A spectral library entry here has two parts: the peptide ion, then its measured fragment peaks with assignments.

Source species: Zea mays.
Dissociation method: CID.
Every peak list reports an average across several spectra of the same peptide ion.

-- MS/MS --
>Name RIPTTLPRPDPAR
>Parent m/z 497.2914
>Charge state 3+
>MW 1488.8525
# mz,INTENSITY,Annotation
214.117,7.7,
232.129,8.7,
246.156,6.5,y2
270.188,7.6,b2
276.155,6.6,
284.170,6.2,
304.162,5.3,
333.185,12.6,
343.204,75.2,y3
344.196,10.3,
367.190,6.2,
379.203,6.4,
389.145,9.7,
401.177,9.0,
404.716,8.1,y7(2+)
418.197,24.6,
419.192,5.4,
432.246,8.2,
468.282,12.4,b4
487.729,17.2,
491.616,14.2,parent-NH3(3+)
492.233,6.3,
525.331,6.1,
533.225,62.6,
534.220,19.2,
537.269,6.4,y5-H2O
538.836,7.0,
560.835,5.3,
562.305,10.1,y10(2+)
565.809,11.0,b10-NH3(2+)
569.333,21.2,b5
574.324,100.0,b10(2+)
591.284,10.1,
593.297,9.4,
594.247,13.2,
611.332,9.0,
632.286,62.6,
636.352,6.7,
639.407,6.7,
645.377,5.4,
648.353,7.2,
654.411,12.0,a6
658.364,5.7,b12(2+)
658.862,8.6,y12-NH3(2+)
665.402,5.5,
667.878,9.1,
677.334,6.5,
682.415,26.0,b6
709.269,12.3,
719.300,6.1,
730.390,5.5,
765.352,5.7,
766.379,6.7,
779.356,11.0,
779.371,12.3,
784.309,11.4,
791.399,16.0,y7-NH3
822.339,7.1,
836.377,73.8,
846.403,5.6,
863.366,6.1,
866.385,5.7,
880.399,9.5,
883.377,5.8,
P(correct): 0.99